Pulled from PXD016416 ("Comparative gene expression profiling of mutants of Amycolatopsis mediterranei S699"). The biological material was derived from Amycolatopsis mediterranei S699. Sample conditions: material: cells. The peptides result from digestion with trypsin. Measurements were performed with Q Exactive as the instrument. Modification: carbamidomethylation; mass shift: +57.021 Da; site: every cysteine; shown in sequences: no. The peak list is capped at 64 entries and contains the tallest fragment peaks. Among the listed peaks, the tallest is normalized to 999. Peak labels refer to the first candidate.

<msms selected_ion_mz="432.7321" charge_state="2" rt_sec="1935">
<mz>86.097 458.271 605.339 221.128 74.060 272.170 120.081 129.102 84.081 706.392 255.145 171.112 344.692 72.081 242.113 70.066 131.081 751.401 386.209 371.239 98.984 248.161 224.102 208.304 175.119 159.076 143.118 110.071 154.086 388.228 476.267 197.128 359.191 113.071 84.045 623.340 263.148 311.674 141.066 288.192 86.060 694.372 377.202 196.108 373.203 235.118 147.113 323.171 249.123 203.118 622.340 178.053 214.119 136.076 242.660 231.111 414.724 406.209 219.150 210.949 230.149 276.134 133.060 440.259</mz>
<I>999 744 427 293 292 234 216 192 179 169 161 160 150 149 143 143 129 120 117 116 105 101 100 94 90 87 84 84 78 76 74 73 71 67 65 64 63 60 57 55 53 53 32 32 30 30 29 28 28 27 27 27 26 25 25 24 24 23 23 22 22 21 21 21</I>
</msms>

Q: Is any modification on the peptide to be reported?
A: Nope.

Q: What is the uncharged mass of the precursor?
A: The m/z less the proton mass (1.00728), all multiplied by 2, is 863.450 Da.

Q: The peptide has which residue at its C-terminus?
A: Arginine, R.

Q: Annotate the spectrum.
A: y1 at 175.119 | y2 at 272.170 | y3 at 371.239 | y4 at 458.271 | y5 at 605.339 | y6 at 706.392 | b2 at 159.076 | y2-NH3 at 255.145 | y4-H2O at 440.259 | y4-NH3^2+ at 221.128 | y6-H2O^2+ at 344.692 | b2-H2O at 141.066 | b3-H2O at 242.113 | a2 at 131.081 | int. VP at 197.128 | int. TF-H2O at 231.111 | int. TF at 249.123 | P immonium at 70.066 | V immonium at 72.081 | T immonium at 74.060 | F immonium at 120.081

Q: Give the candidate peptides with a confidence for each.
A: GTTFSVPR, high
Apparently also in the isolation window: LGAFVETK, 2+, precursor 432.75. Ions: y1 at 147.113 | b2 at 171.112 | y2 at 248.161 | y3 at 377.202 | y4 at 476.267 | y5 at 623.340 | y6 at 694.372 | y7 at 751.401